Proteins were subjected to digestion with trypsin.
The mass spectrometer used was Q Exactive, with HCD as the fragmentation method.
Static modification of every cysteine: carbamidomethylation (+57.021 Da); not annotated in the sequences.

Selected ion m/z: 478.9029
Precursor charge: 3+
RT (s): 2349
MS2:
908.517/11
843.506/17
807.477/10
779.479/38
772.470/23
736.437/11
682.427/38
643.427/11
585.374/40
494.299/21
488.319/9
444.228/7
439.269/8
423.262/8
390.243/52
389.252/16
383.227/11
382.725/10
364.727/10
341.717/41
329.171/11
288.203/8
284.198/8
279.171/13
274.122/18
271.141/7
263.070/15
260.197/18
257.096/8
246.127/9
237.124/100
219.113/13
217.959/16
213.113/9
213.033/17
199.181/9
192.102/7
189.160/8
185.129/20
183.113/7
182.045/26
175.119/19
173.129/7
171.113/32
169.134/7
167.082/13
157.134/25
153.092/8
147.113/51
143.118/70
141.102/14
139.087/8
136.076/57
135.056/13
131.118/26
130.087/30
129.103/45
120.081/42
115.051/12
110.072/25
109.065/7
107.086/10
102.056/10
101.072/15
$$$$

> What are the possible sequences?
1. TYDM(+15.99)TAK(+114.04)AYLK: 99%

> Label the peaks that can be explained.
129.10 y1-H2O
130.09 y1-NH3
136.08 imm(Y)
147.11 y1
237.12 a2
260.20 y2
423.26 y3
494.30 y4
736.44 y5
807.48 y6
908.52 y7

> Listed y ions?
y1, y2, y3, y4, y5, y6 and y7.

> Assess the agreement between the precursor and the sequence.
The calculated m/z comes out at 478.9026, for an error of +0.6 ppm.

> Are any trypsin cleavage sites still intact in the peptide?
The peptide contains none.